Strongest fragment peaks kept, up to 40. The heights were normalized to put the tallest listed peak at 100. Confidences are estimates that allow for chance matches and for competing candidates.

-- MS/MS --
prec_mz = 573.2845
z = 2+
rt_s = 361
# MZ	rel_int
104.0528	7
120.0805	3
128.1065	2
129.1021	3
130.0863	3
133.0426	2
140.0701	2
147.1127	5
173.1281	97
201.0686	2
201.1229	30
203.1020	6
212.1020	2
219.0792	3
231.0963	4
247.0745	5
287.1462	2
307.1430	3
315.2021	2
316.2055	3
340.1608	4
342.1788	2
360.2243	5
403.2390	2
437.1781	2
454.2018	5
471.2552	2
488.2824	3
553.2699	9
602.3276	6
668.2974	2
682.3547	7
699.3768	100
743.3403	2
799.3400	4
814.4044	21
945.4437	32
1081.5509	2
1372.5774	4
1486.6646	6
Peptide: SIMDPNQNVK
Assignment confidence: 99%
Modifications: none; Elemental formula: C47H80N14O17S; Matched intensity: 87%; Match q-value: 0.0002; Observed mass: 1144.554 Da; Order not shown by the fragments: S1-I2, N8-V9
Ions assigned: 147.11 y(1), 360.22 y(3), 488.28 y(4), 602.33 y(5), 699.38 y(6), 814.40 y(7), 945.44 y(8), 201.12 b(2), 129.10 y(1)-H2O, 130.09 y(1)-NH3, 471.26 y(4)-NH3, 682.35 y(6)-NH3, 173.13 a(2), 212.10 int. PN, 219.08 int. MD-CO, 247.07 int. MD, 340.16 int. PNQ, 342.18 int. QNV, 454.20 int. PNQN, 553.27 int. PNQNV, 104.05 imm(M)

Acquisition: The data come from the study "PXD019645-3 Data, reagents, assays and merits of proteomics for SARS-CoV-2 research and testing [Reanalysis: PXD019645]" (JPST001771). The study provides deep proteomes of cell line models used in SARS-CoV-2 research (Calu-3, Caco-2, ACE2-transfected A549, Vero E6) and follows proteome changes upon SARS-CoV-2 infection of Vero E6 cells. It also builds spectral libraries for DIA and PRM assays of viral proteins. Experimental condition: material: cells. Protease for the digest: trypsin. Data were collected on Orbitrap Fusion Lumos.